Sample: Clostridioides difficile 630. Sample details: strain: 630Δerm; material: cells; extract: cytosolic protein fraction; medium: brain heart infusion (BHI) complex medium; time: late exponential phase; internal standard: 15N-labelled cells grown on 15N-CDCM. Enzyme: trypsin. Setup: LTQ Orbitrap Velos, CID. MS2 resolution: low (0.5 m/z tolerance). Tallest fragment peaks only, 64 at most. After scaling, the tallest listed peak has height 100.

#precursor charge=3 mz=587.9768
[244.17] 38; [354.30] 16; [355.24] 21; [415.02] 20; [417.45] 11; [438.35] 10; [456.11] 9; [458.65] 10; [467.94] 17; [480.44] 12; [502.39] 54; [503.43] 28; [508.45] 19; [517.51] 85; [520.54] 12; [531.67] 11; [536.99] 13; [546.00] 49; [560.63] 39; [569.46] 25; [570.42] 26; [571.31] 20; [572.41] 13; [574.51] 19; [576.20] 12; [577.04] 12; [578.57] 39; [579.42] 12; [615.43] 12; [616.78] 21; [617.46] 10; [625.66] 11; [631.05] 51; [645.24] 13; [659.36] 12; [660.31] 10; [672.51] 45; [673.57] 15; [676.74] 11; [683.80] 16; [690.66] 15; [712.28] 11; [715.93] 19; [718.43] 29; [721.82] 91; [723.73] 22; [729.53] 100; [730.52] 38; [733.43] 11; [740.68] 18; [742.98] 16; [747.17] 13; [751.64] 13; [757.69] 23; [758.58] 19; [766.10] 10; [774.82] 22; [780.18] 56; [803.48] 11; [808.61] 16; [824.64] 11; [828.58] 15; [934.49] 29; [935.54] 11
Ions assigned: 502.39 -> y5; 615.43 -> y6 +I; 672.51 -> y7 +G; 729.53 -> y8 +G; 828.58 -> y9 +V; 415.02 -> y9++; 480.44 -> y10++ +M; 751.64 -> y15++; 803.48 -> b7; 934.49 -> b8 +M; 467.94 -> b8++; 517.51 -> b9++ +V; 546.00 -> b10++ +G; 574.51 -> b11++ +G; 631.05 -> b12++ +I; 659.36 -> b13++ +G; 723.73 -> b14++ +Q; 780.18 -> b15++ +I; 808.61 -> b16++ +G; 673.57 -> y7 isotope; 730.52 -> y8 isotope; 935.54 -> b8 isotope
Candidate: LFKDDPSMVGGIGQIGK [high, 99%]
Mods: none | Chemical formula: C78H128N20O24S | Explained intensity: 47% | From protein: Acetyl-coenzyme A carboxylase carboxyl transferase subunit alpha (accA, Q187P7) | Observed mass: 1760.909 Da